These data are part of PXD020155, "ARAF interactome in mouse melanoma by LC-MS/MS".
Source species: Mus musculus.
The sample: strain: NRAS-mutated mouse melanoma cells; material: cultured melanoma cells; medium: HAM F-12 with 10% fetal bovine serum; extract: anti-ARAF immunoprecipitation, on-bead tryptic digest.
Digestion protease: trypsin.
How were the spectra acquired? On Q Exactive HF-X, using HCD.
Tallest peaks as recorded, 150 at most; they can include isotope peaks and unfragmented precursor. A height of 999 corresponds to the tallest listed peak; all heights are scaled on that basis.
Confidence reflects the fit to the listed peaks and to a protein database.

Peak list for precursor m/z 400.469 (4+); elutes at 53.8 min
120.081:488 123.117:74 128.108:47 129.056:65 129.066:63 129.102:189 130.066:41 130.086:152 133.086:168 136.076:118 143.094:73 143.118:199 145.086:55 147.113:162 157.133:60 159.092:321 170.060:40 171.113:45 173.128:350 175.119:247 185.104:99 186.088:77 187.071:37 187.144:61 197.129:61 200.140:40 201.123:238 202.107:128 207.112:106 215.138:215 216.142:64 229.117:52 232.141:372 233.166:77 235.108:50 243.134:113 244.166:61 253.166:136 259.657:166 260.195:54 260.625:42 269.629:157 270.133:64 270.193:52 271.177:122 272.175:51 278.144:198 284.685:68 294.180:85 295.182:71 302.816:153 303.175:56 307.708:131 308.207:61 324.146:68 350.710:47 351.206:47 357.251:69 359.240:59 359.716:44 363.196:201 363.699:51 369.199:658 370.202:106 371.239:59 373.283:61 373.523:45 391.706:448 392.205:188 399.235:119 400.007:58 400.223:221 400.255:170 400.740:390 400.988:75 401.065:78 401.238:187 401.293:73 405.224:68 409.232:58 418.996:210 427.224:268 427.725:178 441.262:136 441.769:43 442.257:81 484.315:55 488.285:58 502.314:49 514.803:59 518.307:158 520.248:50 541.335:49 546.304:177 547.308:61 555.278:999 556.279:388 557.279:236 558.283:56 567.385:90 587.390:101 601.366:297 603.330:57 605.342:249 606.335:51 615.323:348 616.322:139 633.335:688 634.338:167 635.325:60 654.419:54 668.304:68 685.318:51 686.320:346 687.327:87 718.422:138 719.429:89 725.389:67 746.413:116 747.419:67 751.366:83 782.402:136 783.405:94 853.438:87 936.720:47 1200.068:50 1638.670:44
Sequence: IREFSLAGGIWHGR
Posterior probability: 99%
Alternatives: none
Formula: C73H111N23O18
Calculated monoisotopic mass: 1597.8477 Da
Matched intensity: 58%
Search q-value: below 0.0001
Neutral mass: 1597.847 Da
Peak annotations:
555.278  y4+
633.335  b5+
369.199  y3+
120.081  immonium F
391.706  y7++
556.279  y4+ isotope
232.141  y2+
173.128  int. SL-CO
615.323  b5-H2O+
159.092  immonium W
427.224  y8++
605.342  a5+
175.119  y1+
201.123  int. SL
557.279  y4+ 2nd isotope
363.196  y6++
143.118  int. GI-CO
278.144  y4++
392.205  y7++ isotope
427.725  y8++ isotope
546.304  b4+
634.338  b5+ isotope
518.307  a4+
269.629  y4-NH3++
616.322  b5-H2O+ isotope
718.422  a6+
253.166  b2-NH3+
782.402  y7+
746.413  b6+
207.112  int. FS-CO
370.202  y3+ isotope
185.104  y3++
783.405  y7+ isotope
719.429  a6+ isotope
853.438  y8+
186.088  int. AGG
324.146  int. WH
725.389  y6+
747.419  b6+ isotope
270.133  y4-NH3++ isotope
129.066  int. AG
547.308  b4+ isotope
371.239  a3+
409.232  b7++
558.283  y4+ 3rd isotope
270.193  b2+
363.699  y6++ isotope
520.248  int. REFS
235.108  int. FS
171.113  int. GI